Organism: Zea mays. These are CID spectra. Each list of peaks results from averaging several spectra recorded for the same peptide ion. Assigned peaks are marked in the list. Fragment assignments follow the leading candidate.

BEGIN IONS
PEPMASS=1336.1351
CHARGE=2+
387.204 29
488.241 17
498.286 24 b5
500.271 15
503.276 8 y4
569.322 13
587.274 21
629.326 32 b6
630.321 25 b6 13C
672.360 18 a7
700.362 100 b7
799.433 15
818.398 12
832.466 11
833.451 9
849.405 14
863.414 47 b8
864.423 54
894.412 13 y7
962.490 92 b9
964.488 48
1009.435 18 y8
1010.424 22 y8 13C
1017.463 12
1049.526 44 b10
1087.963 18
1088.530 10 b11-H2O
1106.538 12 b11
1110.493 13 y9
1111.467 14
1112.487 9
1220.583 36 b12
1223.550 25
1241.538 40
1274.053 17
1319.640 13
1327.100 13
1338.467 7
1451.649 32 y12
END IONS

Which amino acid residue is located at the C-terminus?
K (lysine).

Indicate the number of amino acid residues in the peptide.
Its length is 24 residues.

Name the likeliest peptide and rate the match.
LLEAAMAYVSGNPIMTDDEFDQLK (very strong)

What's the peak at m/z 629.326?
The ion observed at m/z 629.326 is b6. It represents the first 6 residues (LLEAAM), charge 1+.